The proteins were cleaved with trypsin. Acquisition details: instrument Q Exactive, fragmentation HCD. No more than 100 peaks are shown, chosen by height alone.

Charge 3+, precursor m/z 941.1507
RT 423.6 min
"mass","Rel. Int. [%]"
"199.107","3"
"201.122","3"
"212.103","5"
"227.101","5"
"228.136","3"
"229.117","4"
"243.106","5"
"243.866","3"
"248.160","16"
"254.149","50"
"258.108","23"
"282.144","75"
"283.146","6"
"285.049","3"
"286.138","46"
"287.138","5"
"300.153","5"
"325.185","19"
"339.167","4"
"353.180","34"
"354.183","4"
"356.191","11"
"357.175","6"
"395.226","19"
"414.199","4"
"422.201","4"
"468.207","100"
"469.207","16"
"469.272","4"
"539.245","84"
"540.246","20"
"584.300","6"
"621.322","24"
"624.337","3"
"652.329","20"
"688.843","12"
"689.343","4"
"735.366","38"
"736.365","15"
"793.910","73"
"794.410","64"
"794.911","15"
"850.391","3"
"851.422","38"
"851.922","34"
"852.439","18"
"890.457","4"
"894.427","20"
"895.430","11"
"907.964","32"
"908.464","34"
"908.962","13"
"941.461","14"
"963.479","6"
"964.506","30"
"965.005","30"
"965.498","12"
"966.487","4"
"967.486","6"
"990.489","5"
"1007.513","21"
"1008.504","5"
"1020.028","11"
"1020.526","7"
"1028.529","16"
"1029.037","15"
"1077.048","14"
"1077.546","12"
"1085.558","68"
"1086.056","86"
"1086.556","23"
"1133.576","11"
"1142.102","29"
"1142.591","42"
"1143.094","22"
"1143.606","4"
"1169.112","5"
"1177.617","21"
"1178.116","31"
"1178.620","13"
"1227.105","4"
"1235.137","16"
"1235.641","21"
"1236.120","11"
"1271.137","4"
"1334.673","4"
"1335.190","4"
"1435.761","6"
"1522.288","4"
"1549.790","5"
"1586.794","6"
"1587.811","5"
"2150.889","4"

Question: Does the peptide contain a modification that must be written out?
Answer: Yes; cyclisation to pyroglutamate on the N-terminus.

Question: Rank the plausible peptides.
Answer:
1) (pyro)-QAVADALNQLLDPIRQELDNPEFTK, firm

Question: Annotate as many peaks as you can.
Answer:
468.207  b5
1086.056  y18^2 M+1
539.245  b6
282.144  b3
793.910  y13^2
1085.558  y18^2
794.410  y13^2 M+1
254.149  a3
286.138  int(VAD)
851.422  y14^2
735.366  y6
851.922  y14^2 M+1
353.180  b4
908.464  y15^2 M+1
907.964  y15^2
1178.116  y20^2 M+1
965.005  y16^2 M+1
964.506  y16^2
1142.102  y19^2
621.322  y5
258.108  int(QE)
1086.556  y18^2 M+2
1177.617  y20^2
1235.641  y21^2 M+1
1007.513  b10
540.246  b6 M+1
652.329  b7
894.427  b9
395.226  y3
325.185  a4
1235.137  y21^2
1028.529  y17^2
469.207  b5 M+1
248.160  y2
794.911  y13^2 M+2
1029.037  y17^2 M+1
736.365  y6 M+1
1077.048  y18-NH3^2
1178.620  y20^2 M+2
908.962  y15^2 M+2
688.843  y11^2
1077.546  y18-NH3^2 M+1
895.430  b9 M+1
356.191  int(LNQ)
1020.028  y17-NH3^2
1133.576  y19-NH3^2
1020.526  y17-NH3^2 M+1
283.146  b3 M+1
357.175  int(AVAD)
963.479  y8
300.153  int(DAL)
227.101  int(PE)
212.103  int(NP)
243.106  int(NQ)
990.489  b10-NH3
1169.112  y20-NH3^2
689.343  y11^2 M+1
414.199  int(DALN)
229.117  int(LD)
354.183  b4 M+1
850.391  y7
201.122  int(LD-CO)
624.337  a7
199.107  int(PE-CO)

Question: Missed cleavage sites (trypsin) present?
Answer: Missed cleavages: 1; C-terminal to R15.